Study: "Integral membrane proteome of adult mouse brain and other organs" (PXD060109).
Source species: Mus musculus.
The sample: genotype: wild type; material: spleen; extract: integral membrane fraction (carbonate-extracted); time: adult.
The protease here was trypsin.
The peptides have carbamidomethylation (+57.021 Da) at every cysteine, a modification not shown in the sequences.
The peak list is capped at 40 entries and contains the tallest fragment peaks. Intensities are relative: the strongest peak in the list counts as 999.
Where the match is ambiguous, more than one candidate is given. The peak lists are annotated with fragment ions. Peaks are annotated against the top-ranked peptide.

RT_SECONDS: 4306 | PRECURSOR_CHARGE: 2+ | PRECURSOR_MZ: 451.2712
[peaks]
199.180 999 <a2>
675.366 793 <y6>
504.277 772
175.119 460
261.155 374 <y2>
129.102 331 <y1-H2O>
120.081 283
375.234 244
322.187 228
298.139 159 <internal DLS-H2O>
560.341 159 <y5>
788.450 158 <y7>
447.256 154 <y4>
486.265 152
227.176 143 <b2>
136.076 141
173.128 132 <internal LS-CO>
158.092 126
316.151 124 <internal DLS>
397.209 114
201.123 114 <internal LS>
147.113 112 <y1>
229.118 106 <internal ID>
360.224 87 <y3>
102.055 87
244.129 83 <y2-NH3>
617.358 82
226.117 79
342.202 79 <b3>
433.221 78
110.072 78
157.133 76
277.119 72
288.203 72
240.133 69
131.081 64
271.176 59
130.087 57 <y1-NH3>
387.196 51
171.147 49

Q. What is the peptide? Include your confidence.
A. LIDLSVNK
Confidence: 99%
Close rivals: none found

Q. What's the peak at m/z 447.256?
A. m/z: 447.256 | Ion: y4 | Description: the last 4 residues (SVNK), charge 1+

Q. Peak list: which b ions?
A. b2 and b3.

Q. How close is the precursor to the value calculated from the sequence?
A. By calculation the m/z is 451.2713, which means an error of -0.2 ppm.

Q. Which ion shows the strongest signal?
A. mz=199.180; ion=a2; description=the first 2 residues (LI), charge 1+, minus CO